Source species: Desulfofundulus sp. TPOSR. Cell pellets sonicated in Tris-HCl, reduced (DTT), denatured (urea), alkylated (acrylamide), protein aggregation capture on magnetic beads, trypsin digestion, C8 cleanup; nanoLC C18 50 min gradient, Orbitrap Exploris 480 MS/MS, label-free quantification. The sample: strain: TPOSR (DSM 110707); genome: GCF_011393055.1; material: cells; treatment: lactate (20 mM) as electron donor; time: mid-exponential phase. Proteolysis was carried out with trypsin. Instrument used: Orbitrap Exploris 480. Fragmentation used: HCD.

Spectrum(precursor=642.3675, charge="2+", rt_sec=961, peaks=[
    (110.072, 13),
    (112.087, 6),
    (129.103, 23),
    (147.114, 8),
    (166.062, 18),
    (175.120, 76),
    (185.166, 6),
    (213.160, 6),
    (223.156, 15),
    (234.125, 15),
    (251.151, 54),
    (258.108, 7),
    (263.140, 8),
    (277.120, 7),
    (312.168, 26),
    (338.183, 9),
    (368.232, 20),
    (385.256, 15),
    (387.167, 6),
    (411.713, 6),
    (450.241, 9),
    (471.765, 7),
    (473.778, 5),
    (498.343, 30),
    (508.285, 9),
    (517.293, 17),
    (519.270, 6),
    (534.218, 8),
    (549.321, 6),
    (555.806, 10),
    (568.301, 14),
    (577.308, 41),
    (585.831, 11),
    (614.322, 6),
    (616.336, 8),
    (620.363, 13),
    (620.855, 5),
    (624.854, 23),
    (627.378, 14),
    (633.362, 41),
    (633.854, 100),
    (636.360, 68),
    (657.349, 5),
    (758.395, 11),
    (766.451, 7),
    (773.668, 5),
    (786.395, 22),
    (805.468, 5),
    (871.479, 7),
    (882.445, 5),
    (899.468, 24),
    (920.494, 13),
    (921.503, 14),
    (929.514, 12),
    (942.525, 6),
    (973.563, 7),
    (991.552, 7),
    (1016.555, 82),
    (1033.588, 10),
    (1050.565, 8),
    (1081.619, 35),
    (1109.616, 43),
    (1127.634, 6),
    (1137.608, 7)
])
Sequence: LHSYRELPIR (confidence 0.99)
Modified residues: none
Molecular formula: C58H94N18O15
Intensity explained: 66%
Cleavages seen: 7 of 9
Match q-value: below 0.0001
Protein match: Threonine--tRNA ligase (thrS, A0A1M6F7E6)
Position in protein: 344-353
Identified fragments:
y1	175.120
y3	385.256
y4	498.343
y5	627.378
y7^2+	473.778
y8	1033.588
y8^2+	517.293
y9^2+	585.831
b2	251.151
b3	338.183
b5	657.349
b6	786.395
b7	899.468
b7^2+	450.241
b9	1109.616
y3-NH3	368.232
y6-NH3	766.451
y7-NH3	929.514
y8-NH3	1016.555
y8-H2O^2+	508.285
y9-NH3^2+	577.308
b7-NH3	882.445
a2	223.156
a6	758.395
a7	871.479
a9	1081.619
parent-H2O^2+	633.362
parent-NH3^2+	633.854
H immonium	110.072
R-NH3 immonium	112.087